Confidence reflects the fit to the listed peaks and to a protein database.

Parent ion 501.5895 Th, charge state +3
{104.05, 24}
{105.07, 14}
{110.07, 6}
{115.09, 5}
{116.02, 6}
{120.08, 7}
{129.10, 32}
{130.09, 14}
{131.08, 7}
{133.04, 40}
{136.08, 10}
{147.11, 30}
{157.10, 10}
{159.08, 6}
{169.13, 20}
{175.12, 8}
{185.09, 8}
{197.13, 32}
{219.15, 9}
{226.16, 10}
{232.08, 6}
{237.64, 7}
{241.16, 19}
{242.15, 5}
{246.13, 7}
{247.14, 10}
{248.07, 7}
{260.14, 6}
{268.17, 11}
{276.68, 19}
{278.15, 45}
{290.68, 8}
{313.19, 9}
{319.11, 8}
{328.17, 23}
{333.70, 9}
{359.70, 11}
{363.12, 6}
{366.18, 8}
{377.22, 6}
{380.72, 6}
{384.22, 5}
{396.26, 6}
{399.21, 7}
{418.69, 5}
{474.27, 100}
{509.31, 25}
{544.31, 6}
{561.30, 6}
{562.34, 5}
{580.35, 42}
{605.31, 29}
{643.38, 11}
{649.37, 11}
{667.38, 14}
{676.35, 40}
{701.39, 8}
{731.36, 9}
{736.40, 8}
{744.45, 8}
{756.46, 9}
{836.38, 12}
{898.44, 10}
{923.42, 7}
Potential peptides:
1. SPKP[Oxidation]VAAC[Carbamidomethyl]AMPVMK [probable, 90%]
PTMs: oxidation on P4 and carbamidomethylation on C8
Elemental formula: C64H111N17O18S3
Calculated monoisotopic mass: 1501.7455 Da
Mass error: +0.8 ppm
Explained intensity: 68%
Neutral mass: 1501.747 Da
What each peak is:
m/z 147.11: y1+
m/z 278.15: y2+
m/z 377.22: y3+
m/z 474.27: y4+
m/z 237.64: y4++
m/z 605.31: y5+
m/z 676.35: y6+
m/z 836.38: y7+
m/z 418.69: y7++
m/z 185.09: b2+
m/z 313.19: b3+
m/z 157.10: b3++
m/z 667.38: b7+
m/z 898.44: b9+
m/z 129.10: y1-H2O+
m/z 130.09: y1-NH3+
m/z 260.14: y2-H2O+
m/z 649.37: b7-H2O+
m/z 169.13: int PV-CO
m/z 197.13: int PV
m/z 226.16: int PK
m/z 232.08: int AC[Carbamidomethyl]
m/z 242.15: int KP[Oxidation]
m/z 328.17: int MPV
m/z 363.12: int C[Carbamidomethyl]AM
m/z 399.21: int AMPV
m/z 509.31: int PKP[Oxidation]VA
m/z 580.35: int PKP[Oxidation]VAA
m/z 104.05: immonium M
m/z 133.04: immonium C(cam)

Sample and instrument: The sample: organism: Phyllorhiza punctata; material: mantle; setting: aquarium-maintained adults. Proteolysis: trypsin. The peptides were measured on Q Exactive HF.